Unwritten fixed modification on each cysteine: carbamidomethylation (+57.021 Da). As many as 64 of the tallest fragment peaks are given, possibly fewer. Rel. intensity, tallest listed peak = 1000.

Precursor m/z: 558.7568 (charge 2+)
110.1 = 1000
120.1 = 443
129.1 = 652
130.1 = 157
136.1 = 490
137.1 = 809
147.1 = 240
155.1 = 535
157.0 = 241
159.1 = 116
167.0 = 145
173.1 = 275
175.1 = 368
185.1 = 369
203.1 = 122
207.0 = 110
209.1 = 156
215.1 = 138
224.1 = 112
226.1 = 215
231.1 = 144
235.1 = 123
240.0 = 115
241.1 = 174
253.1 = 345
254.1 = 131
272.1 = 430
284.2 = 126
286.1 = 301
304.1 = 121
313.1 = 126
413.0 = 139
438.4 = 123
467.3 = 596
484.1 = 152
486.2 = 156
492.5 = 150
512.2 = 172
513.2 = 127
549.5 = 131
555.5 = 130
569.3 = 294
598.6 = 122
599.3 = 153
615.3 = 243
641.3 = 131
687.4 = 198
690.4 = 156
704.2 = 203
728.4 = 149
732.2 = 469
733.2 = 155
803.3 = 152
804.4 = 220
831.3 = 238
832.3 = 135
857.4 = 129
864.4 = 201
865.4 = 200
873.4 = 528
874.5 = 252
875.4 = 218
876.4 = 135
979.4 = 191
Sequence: HDCVGYVMK[Label:13C(6)15N(2)] [99%]
PTMs: a heavy SILAC label on K9 | Error: +0.6 ppm | Backbone bonds with an ion: 8 of 8 | Protein's organism: Homo sapiens | Neutral mass: 1115.499 Da | Order not shown by the fragments: none
Peak annotations:
110.1 = 1000 n/a
120.1 = 443 n/a
129.1 = 652 n/a
130.1 = 157 n/a
136.1 = 490 Imm-Y
137.1 = 809 y1-H2O
147.1 = 240 n/a
155.1 = 535 y1
157.0 = 241 n/a
159.1 = 116 n/a
167.0 = 145 n/a
173.1 = 275 n/a
175.1 = 368 n/a
185.1 = 369 n/a
203.1 = 122 n/a
207.0 = 110 n/a
209.1 = 156 n/a
215.1 = 138 n/a
224.1 = 112 n/a
226.1 = 215 n/a
231.1 = 144 n/a
235.1 = 123 b2-H2O
240.0 = 115 n/a
241.1 = 174 n/a
253.1 = 345 b2
254.1 = 131 n/a
272.1 = 430 n/a
284.2 = 126 n/a
286.1 = 301 y2
304.1 = 121 n/a
313.1 = 126 n/a
413.0 = 139 b3
438.4 = 123 n/a
467.3 = 596 n/a
484.1 = 152 n/a
486.2 = 156 n/a
492.5 = 150 n/a
512.2 = 172 b4
513.2 = 127 n/a
549.5 = 131 n/a
555.5 = 130 n/a
569.3 = 294 b5
598.6 = 122 n/a
599.3 = 153 n/a
615.3 = 243 n/a
641.3 = 131 n/a
687.4 = 198 n/a
690.4 = 156 n/a
704.2 = 203 y6 or a6
728.4 = 149 n/a
732.2 = 469 b6
733.2 = 155 b6 13C
803.3 = 152 a7
804.4 = 220 n/a
831.3 = 238 b7
832.3 = 135 b7 13C
857.4 = 129 n/a
864.4 = 201 y7
865.4 = 200 n/a
873.4 = 528 n/a
874.5 = 252 n/a
875.4 = 218 n/a
876.4 = 135 n/a
979.4 = 191 y8

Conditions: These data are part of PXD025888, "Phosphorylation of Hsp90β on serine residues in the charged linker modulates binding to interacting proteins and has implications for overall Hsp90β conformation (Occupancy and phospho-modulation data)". The biological material was derived from Homo sapiens. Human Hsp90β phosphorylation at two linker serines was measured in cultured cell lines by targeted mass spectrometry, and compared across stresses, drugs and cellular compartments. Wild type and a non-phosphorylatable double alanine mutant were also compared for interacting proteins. The instrument in this experiment was Orbitrap Fusion. Fragment tolerance: 0.5 m/z.